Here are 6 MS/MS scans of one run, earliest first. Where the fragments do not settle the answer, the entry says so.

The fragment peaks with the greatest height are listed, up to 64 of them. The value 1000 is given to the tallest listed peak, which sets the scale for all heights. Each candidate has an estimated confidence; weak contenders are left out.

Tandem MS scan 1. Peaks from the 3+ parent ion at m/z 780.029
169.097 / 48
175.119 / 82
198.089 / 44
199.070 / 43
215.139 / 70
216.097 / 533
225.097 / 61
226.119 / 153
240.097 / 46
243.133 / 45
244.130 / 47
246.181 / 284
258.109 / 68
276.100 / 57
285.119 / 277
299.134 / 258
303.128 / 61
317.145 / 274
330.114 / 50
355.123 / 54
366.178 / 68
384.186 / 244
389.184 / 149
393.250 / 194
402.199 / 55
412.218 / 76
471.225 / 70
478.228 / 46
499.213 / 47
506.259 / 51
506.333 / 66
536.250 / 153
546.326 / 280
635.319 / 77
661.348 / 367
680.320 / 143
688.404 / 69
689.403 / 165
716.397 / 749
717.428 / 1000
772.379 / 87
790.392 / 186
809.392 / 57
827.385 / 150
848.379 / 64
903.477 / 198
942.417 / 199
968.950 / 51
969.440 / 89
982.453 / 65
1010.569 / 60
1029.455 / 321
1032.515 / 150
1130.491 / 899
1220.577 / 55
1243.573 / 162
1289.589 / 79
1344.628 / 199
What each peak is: 246.181 [y2 +VK], 546.326 [y5 +GKD], 661.348 [y6 +N(deam)], 790.392 [y7 +E], 903.477 [y8 +I], 1032.515 [y9 +E], 1220.577 [y11 +GM], 968.950 [y18^2], 216.097 [b3 +SAG], 303.128 [b4 +S], 402.199 [b5 +V], 772.379 [b8 +IEQ], 1289.589 [y12-18], 198.089 [b3-18], 285.119 [b4-18], 384.186 [b5-18], 226.119 [GSV-18 internal], 244.130 [GSV internal], 276.100 [SGM internal]
Candidate: SAGSVIEQDGSSGMEIEN(deam)GKDVK (confidence 98%)
Elemental formula: C94H156N26O41S | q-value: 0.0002 | Taxon: Saccharomyces cerevisiae

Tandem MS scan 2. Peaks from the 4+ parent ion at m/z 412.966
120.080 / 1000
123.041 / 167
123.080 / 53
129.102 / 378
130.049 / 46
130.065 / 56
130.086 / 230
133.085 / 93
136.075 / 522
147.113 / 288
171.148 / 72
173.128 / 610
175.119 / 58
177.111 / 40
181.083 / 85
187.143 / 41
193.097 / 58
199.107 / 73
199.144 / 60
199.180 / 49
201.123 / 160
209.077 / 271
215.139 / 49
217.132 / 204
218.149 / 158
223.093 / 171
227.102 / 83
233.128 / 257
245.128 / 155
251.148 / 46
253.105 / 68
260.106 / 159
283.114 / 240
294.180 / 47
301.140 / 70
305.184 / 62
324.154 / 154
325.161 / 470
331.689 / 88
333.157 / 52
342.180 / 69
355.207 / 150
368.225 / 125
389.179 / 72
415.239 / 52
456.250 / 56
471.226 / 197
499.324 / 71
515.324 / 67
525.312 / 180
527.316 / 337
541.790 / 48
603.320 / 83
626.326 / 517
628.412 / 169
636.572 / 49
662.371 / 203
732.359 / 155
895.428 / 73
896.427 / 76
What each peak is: 147.113 [y1 +K], 218.149 [y2 +A], 355.207 [y3 +H], 456.250 [y4 +T], 603.320 [y5 +F], 732.359 [y6 +E], 895.428 [y7 +Y], 527.316 [b5], 129.102 [y1-18], 130.086 [y1-17], 201.123 [y2-17], 199.107 [b4-17^2], 499.324 [a5], 120.080 [Imm-F], 136.075 [Imm-Y], 896.427 [y7 M+1]
Candidate: KGLDIEPYEFTHAK at M+1 (confidence 99%)
Elemental formula: C76H114N18O23 | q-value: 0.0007 | Taxon: Saccharomyces cerevisiae

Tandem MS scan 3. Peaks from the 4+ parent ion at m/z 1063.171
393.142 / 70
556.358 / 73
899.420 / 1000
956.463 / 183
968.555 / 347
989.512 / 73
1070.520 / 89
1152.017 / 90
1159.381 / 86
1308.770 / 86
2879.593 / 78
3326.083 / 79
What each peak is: 989.512 [y9], 899.420 [y17^2], 1070.520 [y20^2 +NDI], 1152.017 [y21^2 +Y], 1159.381 [b10], 393.142 [YND internal]
Candidate: GSFDDDEDDYYDDDDYYNDIPSSFSSTDASSTRPNTR at M+2 (confidence 60%); else something else (confidence 40%)

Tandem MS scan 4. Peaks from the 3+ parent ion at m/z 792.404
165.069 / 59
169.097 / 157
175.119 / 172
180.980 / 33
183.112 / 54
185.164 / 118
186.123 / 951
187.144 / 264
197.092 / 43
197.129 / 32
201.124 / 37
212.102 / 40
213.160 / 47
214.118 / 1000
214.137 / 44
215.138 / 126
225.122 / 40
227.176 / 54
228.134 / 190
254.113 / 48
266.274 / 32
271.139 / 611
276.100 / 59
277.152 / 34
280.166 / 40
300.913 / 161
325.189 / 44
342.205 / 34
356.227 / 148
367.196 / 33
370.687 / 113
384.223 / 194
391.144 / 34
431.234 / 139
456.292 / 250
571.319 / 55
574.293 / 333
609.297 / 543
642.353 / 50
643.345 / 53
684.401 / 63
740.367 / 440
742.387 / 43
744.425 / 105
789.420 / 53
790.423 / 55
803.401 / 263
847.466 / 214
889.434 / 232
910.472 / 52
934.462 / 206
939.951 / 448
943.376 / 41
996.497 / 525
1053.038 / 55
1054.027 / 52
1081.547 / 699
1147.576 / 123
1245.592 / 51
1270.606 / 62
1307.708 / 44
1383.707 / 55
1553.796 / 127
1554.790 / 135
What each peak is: 175.119 [y1 +R], 609.297 [y5], 934.462 [y8 +PID], 1147.576 [y10 +GR], 574.293 [y10^2], 803.401 [y14^2], 889.434 [y16^2 +GD], 939.951 [y17^2 +T], 996.497 [y18^2 +I], 1053.038 [y19^2 +I], 1081.547 [y20^2 +G], 214.118 [b2 +NV], 271.139 [b3 +G], 384.223 [b4 +I], 1245.592 [y11-17], 197.092 [b2-17], 254.113 [b3-17], 367.196 [b4-17], 910.472 [b18-18^2], 186.123 [a2], 356.227 [a4], 185.164 [LV-28 internal], 187.144 [IT-28 internal], 197.129 [IT-18 internal], 213.160 [LV internal], 215.138 [IT internal], 227.176 [II internal]
Candidate: NVGIITGDMLVN(deam)GRPIDASFER (confidence 90%)
Elemental formula: C102H167N29O34S | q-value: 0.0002 | Taxon: Saccharomyces cerevisiae

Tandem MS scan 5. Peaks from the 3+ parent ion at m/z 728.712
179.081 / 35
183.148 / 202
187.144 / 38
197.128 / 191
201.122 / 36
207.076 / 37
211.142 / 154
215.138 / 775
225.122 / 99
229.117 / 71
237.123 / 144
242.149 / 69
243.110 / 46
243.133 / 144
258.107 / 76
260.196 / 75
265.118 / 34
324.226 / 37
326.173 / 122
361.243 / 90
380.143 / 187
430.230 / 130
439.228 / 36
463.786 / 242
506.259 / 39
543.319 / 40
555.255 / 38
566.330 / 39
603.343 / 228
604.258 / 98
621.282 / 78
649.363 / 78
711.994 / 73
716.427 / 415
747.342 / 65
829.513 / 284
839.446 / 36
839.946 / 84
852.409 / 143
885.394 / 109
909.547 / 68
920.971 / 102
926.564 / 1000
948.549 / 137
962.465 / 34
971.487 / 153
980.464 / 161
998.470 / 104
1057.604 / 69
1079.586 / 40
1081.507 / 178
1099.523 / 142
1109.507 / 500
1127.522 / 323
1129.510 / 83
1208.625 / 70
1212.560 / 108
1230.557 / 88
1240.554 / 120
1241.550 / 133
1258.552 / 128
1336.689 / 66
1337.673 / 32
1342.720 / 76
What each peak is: 260.196 [y2 +IK], 361.243 [y3 +T], 603.343 [y5 +NQ], 716.427 [y6 +L], 829.513 [y7 +L], 926.564 [y8 +P], 463.786 [y8^2], 1057.604 [y9 +M], 1208.625 [y10 +E(na)], 1336.689 [y11 +Q], 839.446 [y14^2 +DLL], 920.971 [y15^2 +Y], 243.133 [b2 +EL], 1127.522 [b9], 1258.552 [b10 +M], 225.122 [b2-18], 326.173 [b3-18], 604.258 [b5-18], 1109.507 [b9-18], 1240.554 [b10-18], 215.138 [a2], 1099.523 [a9], 1230.557 [a10], 183.148 [PL-28 internal], 201.122 [DL-28 internal], 211.142 [PL internal], 229.117 [DL internal], 237.123 [TY-28 internal], 242.149 [LQ internal], 243.110 [NQ internal], 265.118 [TY internal], 324.226 [PLL internal], 380.143 [TYD internal], 506.259 [LLQE(na) internal], 566.330 [PLLNQ internal], 1241.550 [b10-18 M+1]
Candidate: ELTYDLLQEMPLLNQTIK plus a sodium ion in place of a proton (+21.982 Da), site not determined (confidence 90%)
Taxon: Saccharomyces cerevisiae

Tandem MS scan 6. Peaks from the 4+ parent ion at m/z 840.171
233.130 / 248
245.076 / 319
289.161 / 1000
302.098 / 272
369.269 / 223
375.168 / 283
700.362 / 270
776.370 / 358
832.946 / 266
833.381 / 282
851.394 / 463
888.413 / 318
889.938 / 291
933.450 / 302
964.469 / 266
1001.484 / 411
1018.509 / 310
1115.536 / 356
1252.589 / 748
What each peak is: 289.161 [y2 +NR], 888.413 [y7], 1001.484 [y8 +I], 1115.536 [y9 +N], 1252.589 [y10 +H], 776.370 [y13^2 +AEV], 889.938 [y15^2 +NL], 933.450 [y16^2 +S], 1018.509 [y18^2 +GL], 375.168 [b3 +M(ox)LN], 851.394 [b7], 964.469 [b8 +L], 833.381 [b7-18], 233.130 [a2], 245.076 [DE internal], 302.098 [DEG internal]
Candidate: M(ox)LNDLTFLLDEGLSNLAEVHNIQNELDNR at M+1 (confidence 90%)
Elemental formula: C143H230N40O51S | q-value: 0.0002 | Taxon: Saccharomyces cerevisiae

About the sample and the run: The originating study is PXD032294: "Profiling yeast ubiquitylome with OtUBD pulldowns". Organism of origin: Saccharomyces cerevisiae. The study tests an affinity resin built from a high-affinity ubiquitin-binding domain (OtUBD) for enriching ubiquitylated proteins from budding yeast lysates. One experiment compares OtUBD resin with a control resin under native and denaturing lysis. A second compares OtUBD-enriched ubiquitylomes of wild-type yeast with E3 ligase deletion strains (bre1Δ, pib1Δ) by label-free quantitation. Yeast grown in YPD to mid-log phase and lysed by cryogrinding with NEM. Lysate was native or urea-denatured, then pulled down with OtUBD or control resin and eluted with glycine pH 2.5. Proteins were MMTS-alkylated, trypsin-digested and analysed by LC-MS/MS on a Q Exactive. The sample: material: whole cell lysate, affinity pulldown eluate; medium: YPD; time: mid-exponential phase. Proteins were digested with trypsin. Instrument: Q Exactive.